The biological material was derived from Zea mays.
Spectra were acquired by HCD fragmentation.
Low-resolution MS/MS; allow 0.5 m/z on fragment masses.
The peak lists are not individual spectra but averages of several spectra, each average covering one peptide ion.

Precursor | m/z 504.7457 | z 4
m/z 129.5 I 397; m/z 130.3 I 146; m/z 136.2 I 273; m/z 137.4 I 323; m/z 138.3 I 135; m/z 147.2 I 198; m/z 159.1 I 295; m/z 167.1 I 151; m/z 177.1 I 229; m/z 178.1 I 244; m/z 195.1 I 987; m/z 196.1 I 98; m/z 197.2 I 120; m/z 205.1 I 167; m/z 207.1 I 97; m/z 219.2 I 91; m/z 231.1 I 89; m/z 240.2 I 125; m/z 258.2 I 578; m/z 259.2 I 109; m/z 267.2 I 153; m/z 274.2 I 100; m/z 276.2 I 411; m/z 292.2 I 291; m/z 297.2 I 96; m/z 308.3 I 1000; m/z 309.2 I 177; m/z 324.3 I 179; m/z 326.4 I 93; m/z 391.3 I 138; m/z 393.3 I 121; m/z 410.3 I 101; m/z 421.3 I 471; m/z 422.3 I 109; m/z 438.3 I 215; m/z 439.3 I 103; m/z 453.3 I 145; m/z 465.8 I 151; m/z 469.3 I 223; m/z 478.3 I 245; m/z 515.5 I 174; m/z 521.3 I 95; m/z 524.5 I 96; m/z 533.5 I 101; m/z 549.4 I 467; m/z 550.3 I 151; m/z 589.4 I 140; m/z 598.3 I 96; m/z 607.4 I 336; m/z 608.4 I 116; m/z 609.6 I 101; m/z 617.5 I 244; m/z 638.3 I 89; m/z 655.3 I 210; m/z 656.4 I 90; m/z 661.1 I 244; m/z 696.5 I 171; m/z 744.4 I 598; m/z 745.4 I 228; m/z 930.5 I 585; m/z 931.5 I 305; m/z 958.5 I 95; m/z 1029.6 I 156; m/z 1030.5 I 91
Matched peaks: y1 147.2 | imm. W 159.1 | a2 167.1 | b2-18 177.1 | b2 195.1 | y2-18 258.2 | y2 276.2 | b3 308.3 | y3 391.3 | a4 or y9^3 393.3 | b4 421.3 | b4 iso1 422.3 | y7^2 465.8 | y4 478.3 | y8^2 515.5 | b5 549.4 | b5 iso1 550.3 | y5 607.4 | y5 iso1 608.4 | y10^2 617.5 | y11^2 661.1 | b6 696.5 | y6 744.4 | y6 iso1 745.4 | y7 930.5 | y7 iso1 931.5 | y8 1029.6 | y8 iso1 1030.5
Proposed sequence: GHILQFSGFVWHESDEK (almost certain, 99%)
Chemical formula: C93H130N24O27 | Explained intensity: 62%